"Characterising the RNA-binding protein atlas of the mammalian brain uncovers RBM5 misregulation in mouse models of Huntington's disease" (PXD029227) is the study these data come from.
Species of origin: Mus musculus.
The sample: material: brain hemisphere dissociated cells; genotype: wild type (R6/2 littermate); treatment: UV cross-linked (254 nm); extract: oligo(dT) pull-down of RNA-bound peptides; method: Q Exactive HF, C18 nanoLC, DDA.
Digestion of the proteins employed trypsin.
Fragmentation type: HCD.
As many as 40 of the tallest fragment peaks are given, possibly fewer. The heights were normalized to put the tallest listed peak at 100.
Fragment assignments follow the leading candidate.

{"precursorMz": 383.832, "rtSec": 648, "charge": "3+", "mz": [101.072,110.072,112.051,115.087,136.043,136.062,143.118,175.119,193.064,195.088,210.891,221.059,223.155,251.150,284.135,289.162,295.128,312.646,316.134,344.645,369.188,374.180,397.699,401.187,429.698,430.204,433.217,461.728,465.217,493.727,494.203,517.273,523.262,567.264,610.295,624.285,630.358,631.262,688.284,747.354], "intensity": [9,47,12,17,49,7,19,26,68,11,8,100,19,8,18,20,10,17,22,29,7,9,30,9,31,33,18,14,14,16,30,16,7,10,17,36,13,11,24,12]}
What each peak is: imm. H 110.072, a1 136.043, y1 175.119, a2 193.064, int. GH 195.088, b2 221.059, y5-CH4SO(2+) 284.135, y6-CH4SO(2+) 312.646, y5(2+) 316.134, y6(2+) 344.645, y7-CH4SO(2+) 369.188, y8-CH4SO(2+) 397.699, y7(2+) 401.187, y8(2+) 429.698, y4-CH4SO 430.204, y9-CH4SO(2+) 433.217, y10-CH4SO(2+) 461.728, y9(2+) 465.217, y10(2+) 493.727, y4 494.203, y5-CH4SO 567.264, y6-CH4SO 624.285, y5 631.262, y6 688.284
ID: M[Dioxidation]GAGLGHGM[Oxidation]DR
Match probability: 90%
Molecular formula: C43H72N16O17S2
Calculated monoisotopic mass: 1148.4703 Da
Species: Mus musculus
Stretches of unproven order: G8-D10